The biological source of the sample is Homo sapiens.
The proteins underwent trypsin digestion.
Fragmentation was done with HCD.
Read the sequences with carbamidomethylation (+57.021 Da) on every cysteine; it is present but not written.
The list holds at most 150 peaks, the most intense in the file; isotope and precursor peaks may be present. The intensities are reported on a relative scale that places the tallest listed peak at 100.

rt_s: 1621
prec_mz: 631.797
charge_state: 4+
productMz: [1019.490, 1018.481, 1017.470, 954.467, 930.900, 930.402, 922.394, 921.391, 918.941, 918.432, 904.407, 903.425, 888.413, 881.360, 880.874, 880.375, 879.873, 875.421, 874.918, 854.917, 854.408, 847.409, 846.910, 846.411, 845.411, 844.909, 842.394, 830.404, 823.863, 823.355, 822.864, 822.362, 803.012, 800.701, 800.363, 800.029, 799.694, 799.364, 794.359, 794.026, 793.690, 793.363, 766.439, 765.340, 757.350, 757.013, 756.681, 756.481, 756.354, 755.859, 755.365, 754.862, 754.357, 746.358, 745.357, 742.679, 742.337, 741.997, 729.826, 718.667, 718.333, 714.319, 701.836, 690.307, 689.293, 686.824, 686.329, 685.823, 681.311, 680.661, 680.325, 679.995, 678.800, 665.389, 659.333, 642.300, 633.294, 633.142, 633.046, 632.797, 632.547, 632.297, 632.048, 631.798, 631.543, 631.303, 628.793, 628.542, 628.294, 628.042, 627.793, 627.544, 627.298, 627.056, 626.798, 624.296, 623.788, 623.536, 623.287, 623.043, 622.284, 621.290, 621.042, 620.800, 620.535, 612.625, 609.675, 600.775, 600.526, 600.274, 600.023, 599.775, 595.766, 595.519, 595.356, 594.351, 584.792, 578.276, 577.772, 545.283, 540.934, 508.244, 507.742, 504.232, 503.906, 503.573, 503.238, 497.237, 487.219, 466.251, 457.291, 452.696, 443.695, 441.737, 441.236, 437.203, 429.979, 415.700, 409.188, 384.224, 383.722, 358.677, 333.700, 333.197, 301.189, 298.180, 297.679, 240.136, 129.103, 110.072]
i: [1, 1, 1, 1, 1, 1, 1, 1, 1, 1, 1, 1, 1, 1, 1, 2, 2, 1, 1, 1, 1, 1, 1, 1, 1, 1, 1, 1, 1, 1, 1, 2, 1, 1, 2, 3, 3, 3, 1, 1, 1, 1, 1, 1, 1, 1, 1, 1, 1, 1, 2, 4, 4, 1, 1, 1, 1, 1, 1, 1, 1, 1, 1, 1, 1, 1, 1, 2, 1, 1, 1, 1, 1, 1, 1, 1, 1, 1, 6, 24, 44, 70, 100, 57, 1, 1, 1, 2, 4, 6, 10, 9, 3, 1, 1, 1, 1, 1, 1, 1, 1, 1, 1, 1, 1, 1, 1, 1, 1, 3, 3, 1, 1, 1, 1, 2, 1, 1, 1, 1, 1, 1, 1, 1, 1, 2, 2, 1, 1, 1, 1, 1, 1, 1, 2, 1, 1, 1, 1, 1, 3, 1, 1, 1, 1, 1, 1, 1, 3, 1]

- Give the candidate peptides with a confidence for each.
  KENDMAQSLHSDTADDTAHRPGK [99%]

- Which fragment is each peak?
  y3 (301.189); y4 (457.291); y5 (594.351); y5^2+ (297.679); y6 (665.389); y6^2+ (333.197); y7 (766.439); y7^2+ (383.722); y8^2+ (441.236); y11^2+ (584.792); y12^2+ (642.300); y13^2+ (685.823); y14^2+ (754.357); y14^3+ (503.238); y15^3+ (540.934); y16^2+ (854.408); y17^2+ (918.432); y17^3+ (612.625); y19^3+ (679.995); y20^3+ (718.333); y21^3+ (756.354); y22^3+ (799.364); y22^4+ (599.775); b4 (487.219); b6 (689.293); b7^2+ (409.188); b8^2+ (452.696); b9 (1017.470); b10^2+ (577.772); b11^2+ (621.290); b12^2+ (678.800); b15^2+ (822.362); b16^2+ (879.873); b17^2+ (930.402); b20^3+ (741.997); b22^3+ (793.363); y1-18 (129.103); y14-18^2+ (745.357); b2-18 (240.136); b8-18^2+ (443.695); b17-18^2+ (921.391); prec-18^4+ (627.298); prec-17^4+ (627.544); prec^4+ (631.798); imm. H (110.072); y5^2+ iso1 (298.180); y6^2+ iso1 (333.700); y7^2+ iso1 (384.224); y8^2+ iso1 (441.737); y14^3+ iso1 (503.573); y14^3+ iso2 (503.906); b10^2+ iso1 (578.276); y5 iso1 (595.356); y22^4+ iso1 (600.023); y22^4+ iso2 (600.274); y22^4+ iso3 (600.526); prec-17^4+ iso1 (627.793); prec-17^4+ iso2 (628.042); prec-17^4+ iso3 (628.294); prec^4+ iso1 (632.048); prec^4+ iso2 (632.297); prec^4+ iso3 (632.547); y19^3+ iso1 (680.325); y19^3+ iso2 (680.661); y13^2+ iso1 (686.329); y20^3+ iso1 (718.667); b20^3+ iso1 (742.337); y14^2+ iso1 (754.862); y14^2+ iso2 (755.365); y14^2+ iso3 (755.859); y21^3+ iso1 (756.681); y21^3+ iso2 (757.013); y21^3+ iso3 (757.350); y22^3+ iso1 (799.694); y22^3+ iso2 (800.029); y22^3+ iso3 (800.363); b15^2+ iso1 (822.864); y16^2+ iso1 (854.917); b16^2+ iso1 (880.375); b16^2+ iso2 (880.874); y17^2+ iso1 (918.941); b17^2+ iso1 (930.900); b9 iso1 (1018.481); b9 iso2 (1019.490)